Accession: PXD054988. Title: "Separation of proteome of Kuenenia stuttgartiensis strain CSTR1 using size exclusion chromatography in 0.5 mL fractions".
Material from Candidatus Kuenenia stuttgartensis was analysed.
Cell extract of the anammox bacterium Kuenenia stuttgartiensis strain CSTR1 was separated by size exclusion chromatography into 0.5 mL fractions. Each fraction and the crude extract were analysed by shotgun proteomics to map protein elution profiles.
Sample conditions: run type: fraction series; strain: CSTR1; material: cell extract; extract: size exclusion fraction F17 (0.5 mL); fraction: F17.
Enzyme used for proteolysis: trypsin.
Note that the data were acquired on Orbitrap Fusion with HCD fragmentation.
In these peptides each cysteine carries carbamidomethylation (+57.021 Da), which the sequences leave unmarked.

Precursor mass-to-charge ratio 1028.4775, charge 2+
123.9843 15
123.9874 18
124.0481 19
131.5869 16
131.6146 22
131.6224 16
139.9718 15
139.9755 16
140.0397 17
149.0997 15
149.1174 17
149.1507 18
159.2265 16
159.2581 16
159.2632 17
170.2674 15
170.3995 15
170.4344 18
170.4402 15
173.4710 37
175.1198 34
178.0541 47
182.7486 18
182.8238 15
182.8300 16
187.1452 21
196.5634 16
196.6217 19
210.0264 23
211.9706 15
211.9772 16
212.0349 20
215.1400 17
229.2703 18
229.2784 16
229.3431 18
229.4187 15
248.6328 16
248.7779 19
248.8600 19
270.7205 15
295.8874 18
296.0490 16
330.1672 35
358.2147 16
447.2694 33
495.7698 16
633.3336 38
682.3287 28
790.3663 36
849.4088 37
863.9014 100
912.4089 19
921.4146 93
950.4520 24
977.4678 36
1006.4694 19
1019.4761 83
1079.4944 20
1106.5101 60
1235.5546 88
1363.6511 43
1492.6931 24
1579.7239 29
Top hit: TIDFSEKEEQSEGESGKR (firm)
Mods: none | Formula: C84H134N24O36 | Precursor error: +0.6 ppm | Intensity explained: 53% | Bonds covered: 12 of 17 | Protein's organism: Kuenenia stuttgartiensis | Observed mass: 2054.940 Da | Order not shown by the fragments: T1-I2, S11-E12, G13-E14, S15-K17
Ions assigned: 175.1198 is y1 | 187.1452 is a2 | 215.1400 is b2 | 330.1672 is b3 | 447.2694 is y4 | 633.3336 is y6 | 682.3287 is y12(2+) | 790.3663 is y14(2+) | 849.4088 is y8 | 863.9014 is y15(2+) | 912.4089 is y16-H2O(2+) | 921.4146 is y16(2+) | 950.4520 is b8 | 977.4678 is y9 | 1019.4761 is p-H2O(2+) | 1079.4944 is b9 | 1106.5101 is y10 | 1235.5546 is y11 | 1363.6511 is y12 | 1492.6931 is y13 | 1579.7239 is y14